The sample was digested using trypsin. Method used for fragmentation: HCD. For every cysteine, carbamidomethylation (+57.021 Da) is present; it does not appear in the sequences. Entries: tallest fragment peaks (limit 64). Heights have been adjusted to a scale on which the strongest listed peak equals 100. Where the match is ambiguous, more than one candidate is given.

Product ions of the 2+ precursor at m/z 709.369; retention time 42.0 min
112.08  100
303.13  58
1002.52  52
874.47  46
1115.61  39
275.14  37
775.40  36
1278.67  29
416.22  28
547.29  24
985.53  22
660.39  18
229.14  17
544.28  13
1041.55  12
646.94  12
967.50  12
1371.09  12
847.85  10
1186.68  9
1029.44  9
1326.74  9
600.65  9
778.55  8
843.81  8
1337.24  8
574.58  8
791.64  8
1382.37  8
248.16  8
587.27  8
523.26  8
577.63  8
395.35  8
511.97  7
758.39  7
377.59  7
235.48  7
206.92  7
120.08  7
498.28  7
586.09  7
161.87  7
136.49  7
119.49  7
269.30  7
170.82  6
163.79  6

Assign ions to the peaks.
112.08 is a1; 248.16 is y2; 275.14 is a2; 303.13 is b2; 416.22 is b3; 544.28 is b4; 547.29 is y6; 775.40 is y8; 874.47 is y9; 967.50 is b9-H2O; 1002.52 is y10; 1115.61 is y11; 1278.67 is y12

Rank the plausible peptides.
[Acetyl]-PYIQVDIGGGQTK (prob. 99%)

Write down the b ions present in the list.
b2, b3 and b4.

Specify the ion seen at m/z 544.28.
Peak at m/z 544.28, assigned b4: the first 4 residues (PYIQ), charge 1+.

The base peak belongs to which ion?
You are looking at a1 at m/z 112.08, which corresponds to the first residue (P), charge 1+, minus CO.